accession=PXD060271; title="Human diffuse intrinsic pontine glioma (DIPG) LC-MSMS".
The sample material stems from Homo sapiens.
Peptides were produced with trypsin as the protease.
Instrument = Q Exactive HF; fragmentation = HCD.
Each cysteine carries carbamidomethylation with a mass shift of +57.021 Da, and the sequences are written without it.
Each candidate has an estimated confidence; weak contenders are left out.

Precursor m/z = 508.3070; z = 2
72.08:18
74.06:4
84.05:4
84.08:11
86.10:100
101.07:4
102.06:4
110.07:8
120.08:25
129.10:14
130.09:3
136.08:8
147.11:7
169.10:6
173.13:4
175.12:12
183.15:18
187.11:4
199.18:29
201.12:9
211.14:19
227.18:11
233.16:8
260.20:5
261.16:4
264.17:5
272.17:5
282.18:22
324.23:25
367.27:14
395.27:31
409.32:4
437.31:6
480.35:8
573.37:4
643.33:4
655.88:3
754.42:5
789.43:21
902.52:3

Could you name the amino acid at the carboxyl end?
K (lysine).

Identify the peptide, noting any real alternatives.
LLSEALELK
Assignment confidence: almost certain, 99%

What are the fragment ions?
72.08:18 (n/a)
74.06:4 (n/a)
84.05:4 (Imm-E-H2O)
84.08:11 (Imm-K-NH3)
86.10:100 (Imm-L/I)
101.07:4 (n/a)
102.06:4 (Imm-E)
110.07:8 (n/a)
120.08:25 (n/a)
129.10:14 (y1-H2O)
130.09:3 (y1-NH3)
136.08:8 (n/a)
147.11:7 (y1)
169.10:6 (n/a)
173.13:4 (n/a)
175.12:12 (n/a)
183.15:18 (n/a)
187.11:4 (n/a)
199.18:29 (a2)
201.12:9 (n/a)
211.14:19 (n/a)
227.18:11 (b2)
233.16:8 (n/a)
260.20:5 (y2)
261.16:4 (n/a)
264.17:5 (n/a)
272.17:5 (n/a)
282.18:22 (n/a)
324.23:25 (n/a)
367.27:14 (n/a)
395.27:31 (n/a)
409.32:4 (n/a)
437.31:6 (n/a)
480.35:8 (n/a)
573.37:4 (y5)
643.33:4 (n/a)
655.88:3 (n/a)
754.42:5 (n/a)
789.43:21 (y7)
902.52:3 (y8)

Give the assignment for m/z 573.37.
The ion at m/z 573.37 is y5, corresponding to the last 5 residues (ALELK), charge 1+.